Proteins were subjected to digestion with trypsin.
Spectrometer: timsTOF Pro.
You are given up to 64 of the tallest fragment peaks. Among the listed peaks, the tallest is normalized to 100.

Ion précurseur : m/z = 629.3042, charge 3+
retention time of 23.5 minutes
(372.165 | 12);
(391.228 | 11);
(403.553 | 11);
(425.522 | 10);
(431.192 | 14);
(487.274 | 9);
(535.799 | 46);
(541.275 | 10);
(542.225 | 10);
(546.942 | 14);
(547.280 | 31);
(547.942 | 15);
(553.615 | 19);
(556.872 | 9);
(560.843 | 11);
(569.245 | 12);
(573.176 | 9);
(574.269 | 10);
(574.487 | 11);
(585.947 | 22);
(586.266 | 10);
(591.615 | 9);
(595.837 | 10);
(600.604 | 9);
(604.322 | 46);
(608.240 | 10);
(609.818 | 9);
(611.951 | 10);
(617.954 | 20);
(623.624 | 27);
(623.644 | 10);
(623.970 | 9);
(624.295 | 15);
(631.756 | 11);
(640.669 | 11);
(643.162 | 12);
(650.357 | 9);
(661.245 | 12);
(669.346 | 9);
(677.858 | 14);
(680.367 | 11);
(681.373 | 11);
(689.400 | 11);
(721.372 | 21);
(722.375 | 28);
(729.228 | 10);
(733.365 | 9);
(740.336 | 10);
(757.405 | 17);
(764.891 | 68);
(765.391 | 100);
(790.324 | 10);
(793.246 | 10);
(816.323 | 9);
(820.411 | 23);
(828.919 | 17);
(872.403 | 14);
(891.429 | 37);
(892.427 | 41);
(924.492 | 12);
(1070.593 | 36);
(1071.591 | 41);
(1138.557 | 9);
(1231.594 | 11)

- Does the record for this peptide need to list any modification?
  No, none to report.

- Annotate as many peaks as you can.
  391.23	y3
487.27	y8++
1070.59	y9
535.80	y9++
604.32	y10++
677.86	y11++
721.37	y12++
764.89	y13++
828.92	y14++
816.32	b7
669.35	y11-NH3++
820.41	y14-NH3++
661.25	b6-H2O
623.64	parent-NH3+++
372.17	internal SFH
680.37	internal PERPIS
765.39	y13++ isotope
1071.59	y9 isotope

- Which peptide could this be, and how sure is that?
    DNQSSFHPERPISPFK | high

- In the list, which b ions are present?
  b7.